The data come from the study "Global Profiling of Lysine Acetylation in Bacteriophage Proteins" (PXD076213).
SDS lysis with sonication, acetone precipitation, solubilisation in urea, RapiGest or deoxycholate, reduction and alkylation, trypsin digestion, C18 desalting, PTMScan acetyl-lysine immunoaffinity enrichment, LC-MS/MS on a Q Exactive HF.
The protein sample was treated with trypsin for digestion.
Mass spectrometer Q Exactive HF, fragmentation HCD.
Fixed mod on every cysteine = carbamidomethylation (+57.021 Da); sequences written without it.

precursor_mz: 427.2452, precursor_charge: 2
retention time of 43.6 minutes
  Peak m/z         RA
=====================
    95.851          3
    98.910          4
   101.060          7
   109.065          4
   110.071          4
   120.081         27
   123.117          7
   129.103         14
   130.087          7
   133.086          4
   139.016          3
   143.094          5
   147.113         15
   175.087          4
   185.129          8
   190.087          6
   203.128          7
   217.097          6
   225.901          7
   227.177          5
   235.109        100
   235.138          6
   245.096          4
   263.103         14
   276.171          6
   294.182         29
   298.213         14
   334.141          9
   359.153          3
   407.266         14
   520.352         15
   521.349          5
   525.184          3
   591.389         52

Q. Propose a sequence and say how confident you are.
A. DFALLFK
P(correct): 0.99

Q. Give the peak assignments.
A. 120.081 imm F; 129.103 y1-H2O; 130.087 y1-NH3; 147.113 y1; 185.129 int AL; 227.177 int LL; 235.109 a2; 245.096 b2-H2O; 263.103 b2; 276.171 y2-H2O; 294.182 y2; 298.213 int ALL; 334.141 b3; 407.266 y3; 520.352 y4; 591.389 y5

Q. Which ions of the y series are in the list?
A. y1, y2, y3, y4 and y5.

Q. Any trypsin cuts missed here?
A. The peptide contains none.